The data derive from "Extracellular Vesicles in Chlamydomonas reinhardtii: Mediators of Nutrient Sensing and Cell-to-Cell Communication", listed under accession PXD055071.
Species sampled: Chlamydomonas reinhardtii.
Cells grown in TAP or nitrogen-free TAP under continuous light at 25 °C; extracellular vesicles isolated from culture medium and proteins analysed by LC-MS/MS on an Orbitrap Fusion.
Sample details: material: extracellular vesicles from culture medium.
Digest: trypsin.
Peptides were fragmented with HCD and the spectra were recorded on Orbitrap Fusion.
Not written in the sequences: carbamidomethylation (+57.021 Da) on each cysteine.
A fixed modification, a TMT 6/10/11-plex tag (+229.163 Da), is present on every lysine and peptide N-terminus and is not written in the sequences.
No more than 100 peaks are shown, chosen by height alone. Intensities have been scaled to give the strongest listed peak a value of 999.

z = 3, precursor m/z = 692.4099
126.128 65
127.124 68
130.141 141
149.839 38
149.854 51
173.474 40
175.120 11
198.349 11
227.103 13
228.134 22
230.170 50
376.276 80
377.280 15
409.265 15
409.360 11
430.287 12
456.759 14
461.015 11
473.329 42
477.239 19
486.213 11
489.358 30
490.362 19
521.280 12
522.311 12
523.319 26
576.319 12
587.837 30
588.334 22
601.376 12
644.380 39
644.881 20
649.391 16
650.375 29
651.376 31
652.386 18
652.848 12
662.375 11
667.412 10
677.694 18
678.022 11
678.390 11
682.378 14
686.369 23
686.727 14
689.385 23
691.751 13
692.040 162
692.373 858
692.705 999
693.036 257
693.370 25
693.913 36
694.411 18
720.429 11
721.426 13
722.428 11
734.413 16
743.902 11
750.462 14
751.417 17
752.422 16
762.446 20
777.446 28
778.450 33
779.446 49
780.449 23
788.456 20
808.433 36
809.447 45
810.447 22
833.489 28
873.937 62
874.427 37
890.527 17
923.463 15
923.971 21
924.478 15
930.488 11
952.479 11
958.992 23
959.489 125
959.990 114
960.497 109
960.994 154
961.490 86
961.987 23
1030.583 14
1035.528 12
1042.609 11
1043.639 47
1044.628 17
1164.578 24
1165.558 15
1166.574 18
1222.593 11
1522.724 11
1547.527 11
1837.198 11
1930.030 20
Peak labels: 175.120 y1 +R | 477.239 y5 | 576.319 y6 +V | 689.385 y7 +L | 788.456 y8 +V | 1030.583 y10 +EI | 409.265 b3^2 +KTE | 523.319 b5^2 +ID | 587.837 b6^2 +E | 644.380 b7^2 +I | 750.462 b9^2 +VL | 686.727 p-NH3^3 | 230.170 whole tag | 126.128 tag reporter | 127.124 tag reporter | 130.141 tag reporter | 588.334 b6^2 isotope | 644.881 b7^2 isotope
Ranked matches: {"KTEIDEIVLVGGSTR": "highly likely"}
Modified residues: only the fixed ones
Formula: C85[13C]8H161N21[15N]2O29
Calculated mass: 2074.2040 Da
Mass error: +1.9 ppm
Matched intensity: 12%